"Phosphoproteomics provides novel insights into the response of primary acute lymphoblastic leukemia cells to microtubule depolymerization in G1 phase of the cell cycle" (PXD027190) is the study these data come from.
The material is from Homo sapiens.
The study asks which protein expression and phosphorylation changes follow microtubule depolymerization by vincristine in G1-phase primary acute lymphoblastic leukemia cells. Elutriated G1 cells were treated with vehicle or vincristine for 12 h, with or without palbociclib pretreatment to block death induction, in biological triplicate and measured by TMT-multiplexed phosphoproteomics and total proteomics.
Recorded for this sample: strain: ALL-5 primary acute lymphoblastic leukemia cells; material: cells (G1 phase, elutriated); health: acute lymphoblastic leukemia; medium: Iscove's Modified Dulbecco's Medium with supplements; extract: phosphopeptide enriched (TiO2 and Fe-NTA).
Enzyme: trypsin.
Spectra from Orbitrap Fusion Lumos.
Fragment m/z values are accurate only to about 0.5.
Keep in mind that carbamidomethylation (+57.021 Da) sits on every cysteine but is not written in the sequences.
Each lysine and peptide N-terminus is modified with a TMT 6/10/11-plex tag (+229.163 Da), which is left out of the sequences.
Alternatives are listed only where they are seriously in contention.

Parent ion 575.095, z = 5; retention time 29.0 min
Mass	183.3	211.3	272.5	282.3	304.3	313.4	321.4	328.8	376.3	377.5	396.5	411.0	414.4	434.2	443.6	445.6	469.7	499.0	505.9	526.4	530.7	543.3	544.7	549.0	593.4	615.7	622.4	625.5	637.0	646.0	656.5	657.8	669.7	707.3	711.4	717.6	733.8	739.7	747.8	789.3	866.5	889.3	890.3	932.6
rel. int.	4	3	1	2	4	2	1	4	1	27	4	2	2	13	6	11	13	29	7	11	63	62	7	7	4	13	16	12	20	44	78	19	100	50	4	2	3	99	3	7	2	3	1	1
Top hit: ALELPLAASSIPRPRT[+79.9663]PS[+79.9663]PESHR
Probability correct: 35%
Runners-up: ALELPLAAS[+79.9663]SIPRPRTPS[+79.9663]PESHR (prob. 25%); ALELPLAASS[+79.9663]IPRPRTPS[+79.9663]PESHR (prob. 25%); anything else (prob. 15%)
Neutral mass: 2870.439 Da
Peaks accounted for (first sequence):
| m/z | ion |
|---|---|
| 313.4 | y5 2+ |
| 377.5 | b5 2+ |
| 414.4 | b2 |
| 434.2 | b6 2+ |
| 445.6 | y7 2+ |
| 469.7 | b7 2+ |
| 526.4 | y12 3+ or b3-NH3 |
| 543.3 | b3 |
| 593.4 | y14 3+ |
| 622.4 | y15 3+ |
| 625.5 | y5 |
| 637.0 | y17-H3PO4 3+ |
| 646.0 | y16 3+ |
| 656.5 | b4 |
| 669.7 | y17 3+ |
| 707.3 | y18 3+ |
| 739.7 | y19 3+ |
| 789.3 | y12 2+ |